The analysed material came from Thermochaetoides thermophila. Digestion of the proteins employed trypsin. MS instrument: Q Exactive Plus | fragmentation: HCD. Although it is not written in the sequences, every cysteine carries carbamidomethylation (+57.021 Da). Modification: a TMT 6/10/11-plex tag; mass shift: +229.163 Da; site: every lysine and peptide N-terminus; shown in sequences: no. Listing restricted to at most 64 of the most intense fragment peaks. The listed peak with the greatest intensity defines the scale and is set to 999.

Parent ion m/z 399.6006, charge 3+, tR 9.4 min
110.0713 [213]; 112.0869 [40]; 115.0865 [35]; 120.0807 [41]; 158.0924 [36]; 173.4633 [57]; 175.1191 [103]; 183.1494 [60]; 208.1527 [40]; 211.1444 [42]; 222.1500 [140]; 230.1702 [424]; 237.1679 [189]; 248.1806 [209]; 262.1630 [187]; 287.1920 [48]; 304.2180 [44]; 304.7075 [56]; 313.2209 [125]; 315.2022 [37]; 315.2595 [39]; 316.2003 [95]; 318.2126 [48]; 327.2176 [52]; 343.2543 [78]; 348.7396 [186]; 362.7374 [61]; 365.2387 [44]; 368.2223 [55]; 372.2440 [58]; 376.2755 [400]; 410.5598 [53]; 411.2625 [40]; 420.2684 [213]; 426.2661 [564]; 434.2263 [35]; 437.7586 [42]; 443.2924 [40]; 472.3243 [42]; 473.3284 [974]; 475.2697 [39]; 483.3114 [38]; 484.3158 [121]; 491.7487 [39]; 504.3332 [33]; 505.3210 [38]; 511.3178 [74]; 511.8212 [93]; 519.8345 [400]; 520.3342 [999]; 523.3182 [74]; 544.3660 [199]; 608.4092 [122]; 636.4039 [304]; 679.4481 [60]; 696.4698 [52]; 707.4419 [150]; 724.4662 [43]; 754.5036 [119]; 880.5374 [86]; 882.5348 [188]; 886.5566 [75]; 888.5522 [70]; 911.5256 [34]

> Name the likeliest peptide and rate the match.
GRPLAPK (98%)

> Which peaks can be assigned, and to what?
y(2) (473.3284), b(2)-NH3 (426.2661), tag ion (230.1702), y(1) (376.2755), b(4)-NH3 (636.4039), y(3) (544.3660), y(2) 2+ (237.1679), b(3)-NH3 2+ (262.1630), b(5)-NH3 (707.4419), b(2) 2+ (222.1500), y(5) (754.5036), b(3)-NH3 (523.3182), b(5) 2+ (362.7374), PL-CO internal (183.1494), a(5) (696.4698), b(4) 2+ (327.2176), b(1) (287.1920), b(4)-H2O 2+ (318.2126), b(5) (724.4662), PL internal (211.1444), b(6) 2+ (411.2625), b(2) (443.2924), imm. R-NH3 (112.0869)